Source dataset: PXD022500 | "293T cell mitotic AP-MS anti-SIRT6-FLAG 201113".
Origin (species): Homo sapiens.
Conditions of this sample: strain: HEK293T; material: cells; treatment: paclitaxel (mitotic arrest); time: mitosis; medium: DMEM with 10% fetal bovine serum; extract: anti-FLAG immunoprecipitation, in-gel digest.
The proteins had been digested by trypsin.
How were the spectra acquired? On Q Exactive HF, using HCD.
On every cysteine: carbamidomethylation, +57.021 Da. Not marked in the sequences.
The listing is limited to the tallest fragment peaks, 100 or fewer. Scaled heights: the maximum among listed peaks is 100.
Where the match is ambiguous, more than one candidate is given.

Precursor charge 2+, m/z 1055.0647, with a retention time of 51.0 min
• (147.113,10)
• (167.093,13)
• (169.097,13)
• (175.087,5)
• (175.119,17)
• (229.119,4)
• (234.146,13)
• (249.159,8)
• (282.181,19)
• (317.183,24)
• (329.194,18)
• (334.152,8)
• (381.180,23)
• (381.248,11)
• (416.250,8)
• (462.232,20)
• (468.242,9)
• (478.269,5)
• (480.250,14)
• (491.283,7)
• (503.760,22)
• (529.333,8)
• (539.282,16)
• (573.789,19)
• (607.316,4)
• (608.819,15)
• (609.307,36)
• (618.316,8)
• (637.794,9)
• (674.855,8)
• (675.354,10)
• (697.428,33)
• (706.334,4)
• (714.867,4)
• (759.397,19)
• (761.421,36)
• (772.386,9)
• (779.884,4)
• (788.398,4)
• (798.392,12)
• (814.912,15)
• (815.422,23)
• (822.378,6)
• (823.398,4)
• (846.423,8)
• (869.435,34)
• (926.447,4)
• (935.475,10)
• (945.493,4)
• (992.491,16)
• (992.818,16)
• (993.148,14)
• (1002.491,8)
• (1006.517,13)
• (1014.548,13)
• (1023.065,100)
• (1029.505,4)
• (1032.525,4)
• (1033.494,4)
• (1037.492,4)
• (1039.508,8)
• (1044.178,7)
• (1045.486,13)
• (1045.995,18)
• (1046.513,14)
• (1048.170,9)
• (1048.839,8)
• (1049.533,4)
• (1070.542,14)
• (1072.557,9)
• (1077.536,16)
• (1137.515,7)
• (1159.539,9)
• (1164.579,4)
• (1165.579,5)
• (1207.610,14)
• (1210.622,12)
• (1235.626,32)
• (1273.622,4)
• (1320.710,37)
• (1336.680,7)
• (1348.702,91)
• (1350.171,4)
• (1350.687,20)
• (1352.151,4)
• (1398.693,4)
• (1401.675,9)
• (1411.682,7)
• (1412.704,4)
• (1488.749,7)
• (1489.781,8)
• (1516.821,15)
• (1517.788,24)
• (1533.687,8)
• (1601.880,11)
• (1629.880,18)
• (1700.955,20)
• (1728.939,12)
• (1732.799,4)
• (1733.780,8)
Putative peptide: RYAICSALAASALPALVM[+15.9949]SK
Estimated confidence: very high
Modifications: oxidation on M18 | Precursor error: +1.2 ppm | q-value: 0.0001 | From protein: Large ribosomal subunit protein uL4 (RPL4, P36578) | Taxon: Homo sapiens | Neutral mass: 2108.115 Da | Order not shown by the fragments: R1-L8, P14-A15
Annotation:
mz,ion
147.113,y1
234.146,y2
282.181,int(ALP)
317.183,y3-CH4SO
381.180,y3
381.248,int(PALV)
416.250,y4-CH4SO
462.232,y4-H2O
480.250,y4
529.333,y5-CH4SO
539.282,b10++
573.789,b11-H2O++
609.307,b12-H2O++
618.316,b12++
674.855,b13++
675.354,b13++ isotope
697.428,y7-CH4SO
714.867,b14-NH3++
761.421,y7
935.475,b8
1006.517,b9
1023.065,p-CH4SO++
1077.536,b10
1164.579,b11
1165.579,b11 isotope
1235.626,b12
1320.710,a13
1348.702,b13
1516.821,b15
1601.880,a16
1629.880,b16
1700.955,a17
1728.939,b17